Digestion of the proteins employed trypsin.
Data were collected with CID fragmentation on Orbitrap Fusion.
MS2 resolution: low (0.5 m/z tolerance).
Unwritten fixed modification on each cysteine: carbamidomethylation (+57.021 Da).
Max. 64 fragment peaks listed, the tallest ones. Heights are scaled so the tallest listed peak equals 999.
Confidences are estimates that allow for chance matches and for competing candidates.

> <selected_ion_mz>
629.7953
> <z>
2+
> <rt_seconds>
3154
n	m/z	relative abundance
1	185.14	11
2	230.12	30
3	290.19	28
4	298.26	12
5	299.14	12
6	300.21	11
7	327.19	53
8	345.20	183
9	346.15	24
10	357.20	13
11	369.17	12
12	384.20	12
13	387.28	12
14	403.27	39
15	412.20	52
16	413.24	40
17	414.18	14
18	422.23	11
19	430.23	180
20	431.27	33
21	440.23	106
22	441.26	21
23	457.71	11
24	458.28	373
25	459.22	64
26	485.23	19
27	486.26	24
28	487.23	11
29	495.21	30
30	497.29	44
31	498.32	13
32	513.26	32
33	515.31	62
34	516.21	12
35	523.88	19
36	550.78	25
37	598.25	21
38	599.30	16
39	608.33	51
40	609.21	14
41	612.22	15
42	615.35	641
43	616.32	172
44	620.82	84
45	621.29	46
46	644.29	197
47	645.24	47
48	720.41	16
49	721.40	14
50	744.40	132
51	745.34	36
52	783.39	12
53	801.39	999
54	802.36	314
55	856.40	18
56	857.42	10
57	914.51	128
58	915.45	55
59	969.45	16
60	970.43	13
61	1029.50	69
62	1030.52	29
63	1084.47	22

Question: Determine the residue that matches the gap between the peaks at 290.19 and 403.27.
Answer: The gap equals 113.08 and corresponds to leucine or isoleucine (L/I), which has a residue mass of 113.08.

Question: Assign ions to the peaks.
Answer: 230.12 = b3 | 290.19 = y2 | 327.19 = b4-H2O | 345.20 = b4 | 403.27 = y3 | 430.23 = a5 | 440.23 = b5-H2O | 458.28 = b5 | 459.22 = b5 isotope | 497.29 = b6-H2O | 498.32 = b6-H2O isotope | 515.31 = b6 | 516.21 = b6 isotope | 550.78 = y10++ | 598.25 = y5-NH3 | 615.35 = y5 | 616.32 = y5 isotope | 620.82 = parent-H2O++ | 644.29 = b7 | 645.24 = b7 isotope | 744.40 = y6 | 745.34 = y6 isotope | 801.39 = y7 | 802.36 = y7 isotope | 856.40 = b9 | 857.42 = b9 isotope | 914.51 = y8 | 915.45 = y8 isotope | 969.45 = b10 | 1029.50 = y9 | 1030.52 = y9 isotope | 1084.47 = b11

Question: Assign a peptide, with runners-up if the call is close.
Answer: TGADIGEPDIDR
Posterior probability: 0.99

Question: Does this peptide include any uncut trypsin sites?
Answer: No site was missed.

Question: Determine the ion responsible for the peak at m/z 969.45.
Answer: The identity of the m/z 969.45 peak is b10: the first 10 residues (TGADIGEPDI), charge 1+.

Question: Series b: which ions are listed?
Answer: b3, b4, b5, b6, b7, b9, b10 and b11.

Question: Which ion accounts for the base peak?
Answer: That's y7 at m/z 801.39, in other words the last 7 residues (GEPDIDR), charge 1+.